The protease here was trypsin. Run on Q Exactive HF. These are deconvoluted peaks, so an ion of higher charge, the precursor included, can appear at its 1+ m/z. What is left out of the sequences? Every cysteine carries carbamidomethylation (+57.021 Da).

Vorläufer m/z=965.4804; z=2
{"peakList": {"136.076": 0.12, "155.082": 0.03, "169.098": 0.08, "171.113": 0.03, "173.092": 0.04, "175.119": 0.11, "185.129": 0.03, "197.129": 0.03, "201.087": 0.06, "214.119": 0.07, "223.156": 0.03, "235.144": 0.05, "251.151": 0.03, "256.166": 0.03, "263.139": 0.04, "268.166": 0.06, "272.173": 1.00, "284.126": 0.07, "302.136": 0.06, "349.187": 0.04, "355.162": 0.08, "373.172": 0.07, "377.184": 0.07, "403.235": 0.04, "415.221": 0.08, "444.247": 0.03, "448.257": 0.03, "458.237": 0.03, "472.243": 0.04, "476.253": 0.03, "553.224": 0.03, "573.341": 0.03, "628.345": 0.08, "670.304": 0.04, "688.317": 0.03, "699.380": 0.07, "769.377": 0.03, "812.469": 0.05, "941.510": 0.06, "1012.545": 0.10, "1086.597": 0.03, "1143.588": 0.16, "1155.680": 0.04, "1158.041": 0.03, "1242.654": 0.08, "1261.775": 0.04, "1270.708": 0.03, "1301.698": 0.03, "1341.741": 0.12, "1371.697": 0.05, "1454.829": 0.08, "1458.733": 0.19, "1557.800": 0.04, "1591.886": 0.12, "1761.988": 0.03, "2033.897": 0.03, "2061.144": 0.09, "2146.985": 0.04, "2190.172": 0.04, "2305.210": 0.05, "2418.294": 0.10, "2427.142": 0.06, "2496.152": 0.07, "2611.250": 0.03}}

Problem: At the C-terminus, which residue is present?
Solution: Arginine (R).

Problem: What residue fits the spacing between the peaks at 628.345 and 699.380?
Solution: For a gap of 71.035, the match is alanine (A), with residue mass 71.037.

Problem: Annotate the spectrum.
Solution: 175.119 (y1+); 272.173 (y2+); 458.237 (y4+); 628.345 (y6+); 699.380 (y7+); 812.469 (y8+); 941.510 (y9+); 1012.545 (y10+); 1143.588 (y11+); 1242.654 (y12+); 1371.697 (y13+); 1458.733 (y14+); 1557.800 (y15+); 201.087 (b2+); 302.136 (b3+); 373.172 (b4+); 472.243 (b5+); 688.317 (b7+); 284.126 (b3-H2O+); 355.162 (b4-H2O+); 670.304 (b7-H2O+); 769.377 (b8-H2O+); 173.092 (a2+); 444.247 (a5+); 171.113 (int(AV)); 185.129 (int(LA)); 415.221 (int(VSEV))

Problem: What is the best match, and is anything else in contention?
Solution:
1. AETAVSEVMAELAGLADPR, near certain

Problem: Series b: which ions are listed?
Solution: b2, b3, b4, b5 and b7.

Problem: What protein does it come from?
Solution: DNA alkylation repair enzyme (SRIMR7_04240, A0ABY3YTR1), residues 2 to 20.

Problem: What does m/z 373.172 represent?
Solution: The annotation at m/z 373.172 is b4+, which stands for the first 4 residues (AETA), charge 1+.

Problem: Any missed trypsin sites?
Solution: Zero.